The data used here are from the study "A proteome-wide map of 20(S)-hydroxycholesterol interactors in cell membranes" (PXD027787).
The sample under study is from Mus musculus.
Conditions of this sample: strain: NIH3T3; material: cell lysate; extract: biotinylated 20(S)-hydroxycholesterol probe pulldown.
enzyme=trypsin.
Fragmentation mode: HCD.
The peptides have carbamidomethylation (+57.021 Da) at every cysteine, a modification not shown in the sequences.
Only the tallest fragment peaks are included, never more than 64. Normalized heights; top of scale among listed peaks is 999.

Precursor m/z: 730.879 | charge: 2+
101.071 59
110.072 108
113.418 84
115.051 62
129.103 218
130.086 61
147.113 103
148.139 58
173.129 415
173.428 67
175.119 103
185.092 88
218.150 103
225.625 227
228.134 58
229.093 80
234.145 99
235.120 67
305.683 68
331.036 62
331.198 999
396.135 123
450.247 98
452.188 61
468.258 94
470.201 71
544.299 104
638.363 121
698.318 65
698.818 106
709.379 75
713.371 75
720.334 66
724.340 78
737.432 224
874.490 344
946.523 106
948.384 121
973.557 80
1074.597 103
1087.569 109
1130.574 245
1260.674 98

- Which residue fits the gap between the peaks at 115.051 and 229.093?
  It works out to 114.042, which fits asparagine (N) (residue mass 114.043).

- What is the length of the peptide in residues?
  14 residues.

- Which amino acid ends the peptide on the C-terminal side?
  K (lysine).

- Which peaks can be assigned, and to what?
  331.198  y3
874.490  y8
1130.574  b11
737.432  y7
129.103  y1-18
638.363  y6
110.072  imm H
1074.597  y10
147.113  y1
234.145  y2
450.247  y4-18
468.258  y4
185.092  internal PS
229.093  b2
973.557  y9
724.340  b7
470.201  b5-18
235.120  internal HP
115.051  b1
130.086  y1-17

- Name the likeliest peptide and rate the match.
  #1 (+43.01)-ANGTTVHVGIHPSK - 90%

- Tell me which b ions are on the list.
  b1, b2, b7 and b11.

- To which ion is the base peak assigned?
  The peak at m/z 331.198 is assigned to y3, which represents the last 3 residues (PSK), charge 1+.

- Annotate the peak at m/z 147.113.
  m/z 147.113 represents y1, namely the last residue (K), charge 1+.

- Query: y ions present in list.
  y1, y2, y3, y4, y6, y7, y8, y9 and y10.